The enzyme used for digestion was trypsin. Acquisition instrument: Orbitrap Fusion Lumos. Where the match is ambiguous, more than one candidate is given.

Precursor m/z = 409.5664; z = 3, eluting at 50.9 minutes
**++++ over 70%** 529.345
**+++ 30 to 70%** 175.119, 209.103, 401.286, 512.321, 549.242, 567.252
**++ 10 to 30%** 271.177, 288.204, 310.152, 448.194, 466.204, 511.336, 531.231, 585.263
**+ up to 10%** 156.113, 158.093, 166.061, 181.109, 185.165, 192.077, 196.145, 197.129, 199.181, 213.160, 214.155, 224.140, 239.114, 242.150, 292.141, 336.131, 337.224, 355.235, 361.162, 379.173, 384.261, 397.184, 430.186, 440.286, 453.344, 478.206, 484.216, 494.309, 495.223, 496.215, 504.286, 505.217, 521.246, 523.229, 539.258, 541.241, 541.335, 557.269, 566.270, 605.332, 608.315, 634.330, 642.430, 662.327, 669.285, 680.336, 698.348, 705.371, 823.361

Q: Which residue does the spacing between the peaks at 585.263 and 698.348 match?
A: Between the peaks lies a gap of 113.085, matching leucine or isoleucine (L/I), for which the residue mass is 113.084.

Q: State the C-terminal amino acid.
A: R (arginine).

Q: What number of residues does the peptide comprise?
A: The peptide is 11 residues long.

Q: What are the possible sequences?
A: AHTSSTIQILR
Certainty: very high, 99%

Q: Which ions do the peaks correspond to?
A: y4 at 529.345, y3 at 401.286, b2 at 209.103, y4-NH3 at 512.321, b6-H2O at 567.252, y1 at 175.119, y4-H2O at 511.336, y2 at 288.204, b3 at 310.152, y2-NH3 at 271.177, b5-H2O at 466.204, b6 at 585.263, y5 at 642.430, b4-H2O at 379.173, b4 at 397.184, int. IQ-CO at 214.155, b5 at 484.216, int. IQ at 242.150, y1-NH3 at 158.093, a2 at 181.109, a6 at 557.269, b7-H2O at 680.336, b3-H2O at 292.141, int. HT at 239.114, y3-NH3 at 384.261, int. IQI at 355.235, b7 at 698.348

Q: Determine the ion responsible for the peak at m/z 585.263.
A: Peak m/z 585.263 -> b6: the first 6 residues (AHTSST), charge 1+.